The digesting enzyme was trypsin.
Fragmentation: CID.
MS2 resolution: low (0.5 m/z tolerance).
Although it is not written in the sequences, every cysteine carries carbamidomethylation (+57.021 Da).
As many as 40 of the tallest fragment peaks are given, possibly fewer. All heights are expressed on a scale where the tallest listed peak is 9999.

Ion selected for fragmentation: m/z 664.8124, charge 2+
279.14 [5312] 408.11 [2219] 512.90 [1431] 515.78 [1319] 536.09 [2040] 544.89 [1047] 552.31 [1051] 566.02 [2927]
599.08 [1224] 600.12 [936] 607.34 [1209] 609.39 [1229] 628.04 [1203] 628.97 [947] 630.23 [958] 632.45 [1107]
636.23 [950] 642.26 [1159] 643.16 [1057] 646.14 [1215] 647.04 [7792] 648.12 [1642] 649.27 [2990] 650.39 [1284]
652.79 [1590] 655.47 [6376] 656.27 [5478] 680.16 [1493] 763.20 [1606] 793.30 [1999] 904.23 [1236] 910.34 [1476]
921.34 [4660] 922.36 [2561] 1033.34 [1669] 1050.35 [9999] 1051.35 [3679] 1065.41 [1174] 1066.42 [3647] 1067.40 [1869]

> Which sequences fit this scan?
SALM(ox)FNLQEPY
Assignment confidence: 99%
Other candidates: none

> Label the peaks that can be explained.
y2 = 279.14 | y3 = 408.11 | y4 = 536.09 | y5 = 649.27 | y6 = 763.20 | y7 = 910.34 | b5 = 566.02 | b6 = 680.16 | b7 = 793.30 | b8 = 921.34 | b9 = 1050.35 | b8-NH3 = 904.23 | b9-NH3 = 1033.34 | precursor-H2O^2+ = 655.47 | y5 isotope = 650.39 | b8 isotope = 922.36 | b9 isotope = 1051.35

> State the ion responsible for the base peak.
m/z 1050.35, ion b9, the first 9 residues (SALMFNLQE), charge 1+.

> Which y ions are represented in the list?
y2, y3, y4, y5, y6 and y7.